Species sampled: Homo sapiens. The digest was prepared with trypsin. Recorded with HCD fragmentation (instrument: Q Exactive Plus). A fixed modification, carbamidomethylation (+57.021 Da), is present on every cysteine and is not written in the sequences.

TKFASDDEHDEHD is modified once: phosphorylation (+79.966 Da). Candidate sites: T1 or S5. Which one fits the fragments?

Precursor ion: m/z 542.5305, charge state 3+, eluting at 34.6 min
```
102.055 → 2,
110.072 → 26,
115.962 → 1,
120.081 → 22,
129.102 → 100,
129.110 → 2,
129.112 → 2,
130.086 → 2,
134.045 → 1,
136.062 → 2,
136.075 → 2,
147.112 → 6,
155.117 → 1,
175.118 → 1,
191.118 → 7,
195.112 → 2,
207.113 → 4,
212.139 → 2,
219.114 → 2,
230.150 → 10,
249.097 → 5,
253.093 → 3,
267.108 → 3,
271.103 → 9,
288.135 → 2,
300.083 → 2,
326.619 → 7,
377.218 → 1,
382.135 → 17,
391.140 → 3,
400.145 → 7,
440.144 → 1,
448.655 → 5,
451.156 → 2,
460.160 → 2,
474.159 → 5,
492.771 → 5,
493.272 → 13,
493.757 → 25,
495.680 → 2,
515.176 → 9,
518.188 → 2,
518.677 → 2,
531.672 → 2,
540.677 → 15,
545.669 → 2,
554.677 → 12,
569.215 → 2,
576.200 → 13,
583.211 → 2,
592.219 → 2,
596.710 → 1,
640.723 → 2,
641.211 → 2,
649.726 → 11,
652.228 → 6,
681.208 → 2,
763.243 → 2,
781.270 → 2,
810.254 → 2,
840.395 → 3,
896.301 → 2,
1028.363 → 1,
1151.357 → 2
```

Fits S5, not T1: b_2 at 230.150 and b_3 at 377.218. S5 is the site: TKFAS[Phospho]DDEHDEHD.

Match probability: 99%
Identified fragments:
ion	m/z
E immonium	102.06
H immonium	110.07
F immonium	120.08
y_1	134.05
internal FA-CO	191.12
b_2-H2O	212.14
internal FA	219.11
b_2	230.15
internal EH-H2O	249.10
y_2-H2O	253.09
internal EH	267.11
y_2	271.10
y_5^2	326.62
b_3	377.22
y_3-H2O	382.14
y_6^2	391.14
y_3	400.15
y_7^2	448.66
y_4	515.18
y_9-H3PO4^2	540.68
y_10-H3PO4^2	576.20
y_11-H3PO4^2	649.73
y_5	652.23
y_6	781.27
y_7	896.30